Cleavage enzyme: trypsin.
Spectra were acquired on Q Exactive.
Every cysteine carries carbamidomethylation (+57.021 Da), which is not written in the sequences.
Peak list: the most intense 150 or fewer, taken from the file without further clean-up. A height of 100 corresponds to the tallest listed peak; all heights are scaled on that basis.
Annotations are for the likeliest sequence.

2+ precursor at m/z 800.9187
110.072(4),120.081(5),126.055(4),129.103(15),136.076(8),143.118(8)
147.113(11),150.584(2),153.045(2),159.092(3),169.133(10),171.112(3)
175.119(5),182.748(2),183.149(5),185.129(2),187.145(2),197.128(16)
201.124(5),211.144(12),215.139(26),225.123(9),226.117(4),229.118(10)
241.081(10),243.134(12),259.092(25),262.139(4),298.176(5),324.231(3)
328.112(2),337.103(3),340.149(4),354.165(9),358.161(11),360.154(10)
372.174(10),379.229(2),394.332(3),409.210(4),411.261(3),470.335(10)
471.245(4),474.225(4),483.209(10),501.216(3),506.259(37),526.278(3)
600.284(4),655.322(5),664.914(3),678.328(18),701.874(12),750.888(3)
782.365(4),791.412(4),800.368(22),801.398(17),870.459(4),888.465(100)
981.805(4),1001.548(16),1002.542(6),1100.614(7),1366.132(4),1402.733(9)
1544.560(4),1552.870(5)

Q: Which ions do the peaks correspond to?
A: 129.103 -> y1-H2O | 147.113 -> y1 | 183.149 -> IP-CO internal | 201.124 -> IS internal | 211.144 -> IP internal | 215.139 -> a2 | 225.123 -> b2-H2O | 229.118 -> EV internal | 241.081 -> EE-H2O internal | 243.134 -> b2 | 259.092 -> EE internal | 298.176 -> PIS internal | 340.149 -> EEV-H2O internal | 354.165 -> b3-H2O | 358.161 -> EEV internal | 372.174 -> b3 | 411.261 -> IPIS internal | 471.245 -> LEEV internal | 483.209 -> b4-H2O | 501.216 -> b4 | 600.284 -> b5 | 678.328 -> y6 | 791.412 -> y7 | 870.459 -> y8-H2O | 888.465 -> y8 | 1001.548 -> y9 | 1100.614 -> y10

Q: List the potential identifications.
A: ELEEVIPISVEESK
Assignment confidence: confident, 99%

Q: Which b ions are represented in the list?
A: b2, b3, b4 and b5.

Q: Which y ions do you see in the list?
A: y1, y6, y7, y8, y9 and y10.

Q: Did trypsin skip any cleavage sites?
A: It has none.

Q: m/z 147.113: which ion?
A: That's y1 at m/z 147.113, in other words the last residue (K), charge 1+.